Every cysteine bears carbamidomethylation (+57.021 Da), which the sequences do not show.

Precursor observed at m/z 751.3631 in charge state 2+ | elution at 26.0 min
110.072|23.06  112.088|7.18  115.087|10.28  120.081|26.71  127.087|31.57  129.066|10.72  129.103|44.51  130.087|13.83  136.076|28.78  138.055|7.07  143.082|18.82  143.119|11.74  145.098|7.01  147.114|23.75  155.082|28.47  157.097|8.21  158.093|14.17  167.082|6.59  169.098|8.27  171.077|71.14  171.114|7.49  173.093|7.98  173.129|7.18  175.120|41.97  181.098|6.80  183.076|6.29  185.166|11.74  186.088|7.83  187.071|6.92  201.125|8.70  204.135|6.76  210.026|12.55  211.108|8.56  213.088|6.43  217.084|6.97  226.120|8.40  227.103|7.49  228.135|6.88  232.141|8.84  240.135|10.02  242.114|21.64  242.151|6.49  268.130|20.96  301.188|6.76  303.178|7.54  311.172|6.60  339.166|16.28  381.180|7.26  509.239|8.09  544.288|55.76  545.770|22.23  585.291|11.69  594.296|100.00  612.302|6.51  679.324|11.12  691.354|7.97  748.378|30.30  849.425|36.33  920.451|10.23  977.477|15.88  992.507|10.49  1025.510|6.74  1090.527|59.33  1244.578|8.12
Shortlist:
1. GSP[+15.9949]GPP[+15.9949]GATGFP[+15.9949]GAAGR, moderate
Fragment matches:
imm R-NH3: 112.09
internal AA-CO: 115.09
imm F: 120.08
internal GP-CO: 127.09
internal GA: 129.07
internal AA: 143.08
internal AT-CO: 145.10
internal GP: 155.08
y1-NH3: 158.09
internal P[+15.9949]G: 171.08
internal AT: 173.09
y1: 175.12
internal PP[+15.9949]: 211.11
y2: 232.14
internal P[+15.9949]GA: 242.11
internal P[+15.9949]GP: 268.13
y3: 303.18
internal PP[+15.9949]GA: 339.17
internal P[+15.9949]GPP[+15.9949]: 381.18
internal P[+15.9949]GPP[+15.9949]GA: 509.24
y6: 544.29
y12++: 545.77
y13-H2O++: 585.29
y13++: 594.30
y15++: 679.32
y7: 691.35
y8: 748.38
y9: 849.43
y10: 920.45
y11: 977.48
y12: 1090.53

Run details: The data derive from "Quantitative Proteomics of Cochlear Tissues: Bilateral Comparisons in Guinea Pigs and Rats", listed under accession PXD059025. The study's record names Rattus norvegicus and Cavia porcellus. Experimental condition: run type: fraction series; material: cochlea (whole tissue); health: healthy; extract: SDS-PAGE in-gel trypsin digest; fraction: gel slice 2. Protease for the digest: trypsin. Acquisition: HCD on Q Exactive.